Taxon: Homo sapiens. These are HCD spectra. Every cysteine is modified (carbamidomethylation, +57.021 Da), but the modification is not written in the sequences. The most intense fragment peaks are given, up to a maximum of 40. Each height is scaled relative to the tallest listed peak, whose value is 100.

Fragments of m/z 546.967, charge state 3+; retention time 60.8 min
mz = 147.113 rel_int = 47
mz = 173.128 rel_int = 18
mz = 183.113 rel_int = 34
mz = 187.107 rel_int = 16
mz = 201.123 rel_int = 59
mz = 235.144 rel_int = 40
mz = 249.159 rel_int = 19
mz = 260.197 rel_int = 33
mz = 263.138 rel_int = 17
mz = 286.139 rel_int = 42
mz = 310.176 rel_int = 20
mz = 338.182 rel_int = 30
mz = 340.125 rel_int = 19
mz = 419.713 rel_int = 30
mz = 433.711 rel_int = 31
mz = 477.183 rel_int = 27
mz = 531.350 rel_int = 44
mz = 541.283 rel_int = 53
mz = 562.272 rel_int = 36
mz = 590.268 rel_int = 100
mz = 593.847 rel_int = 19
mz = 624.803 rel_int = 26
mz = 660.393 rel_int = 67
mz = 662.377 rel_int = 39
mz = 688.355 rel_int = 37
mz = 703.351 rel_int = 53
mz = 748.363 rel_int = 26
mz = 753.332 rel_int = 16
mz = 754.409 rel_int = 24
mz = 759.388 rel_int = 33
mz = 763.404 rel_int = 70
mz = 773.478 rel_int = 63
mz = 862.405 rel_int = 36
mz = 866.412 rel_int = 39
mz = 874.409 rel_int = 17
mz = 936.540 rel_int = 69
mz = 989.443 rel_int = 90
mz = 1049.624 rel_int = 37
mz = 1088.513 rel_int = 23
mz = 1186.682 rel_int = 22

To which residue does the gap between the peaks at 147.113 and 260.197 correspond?
Gap: 113.084 | Match: leucine or isoleucine (L/I) | Residue mass: 113.084

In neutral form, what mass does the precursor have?
Neutral mass: 1637.879 Da; formula: (m/z − 1.00728) × 3.

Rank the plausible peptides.
LSDHHIYLEGTLLK
Confidence: 99%

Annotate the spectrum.
147.11 -> y1, 260.20 -> y2, 531.35 -> y5, 660.39 -> y6, 773.48 -> y7, 936.54 -> y8, 1049.62 -> y9, 1186.68 -> y10, 593.85 -> y10(2+), 662.38 -> y11(2+), 763.40 -> y13(2+), 201.12 -> b2, 590.27 -> b5, 703.35 -> b6, 866.41 -> b7, 433.71 -> b7(2+), 183.11 -> b2-H2O, 624.80 -> b11-H2O(2+), 173.13 -> a2, 562.27 -> a5, 340.13 -> int. SDH, 477.18 -> int. SDHH